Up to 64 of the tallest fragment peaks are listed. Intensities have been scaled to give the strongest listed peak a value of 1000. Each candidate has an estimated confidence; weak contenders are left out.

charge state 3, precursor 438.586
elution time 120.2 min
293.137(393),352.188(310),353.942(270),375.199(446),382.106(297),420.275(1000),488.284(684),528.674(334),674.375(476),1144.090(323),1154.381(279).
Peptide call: NLEAIVSVIAER (90%)
Modifications: none
Chemical formula: C57H100N16O19
Monoisotopic mass: 1312.7351 Da
Cleavages seen: 3 of 11
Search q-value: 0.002
Source protein: Polyunsaturated fatty acid 5-lipoxygenase (Alox5, P48999)
Position in protein: 641-652
Species: Mus musculus
Fragment ions: 375.199 -> y3, 488.284 -> y4, 674.375 -> y6

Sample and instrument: Sample origin: Mus musculus. Proteolysis: trypsin. For these measurements the instrument was Orbitrap Exploris 480 and fragmentation was done by HCD.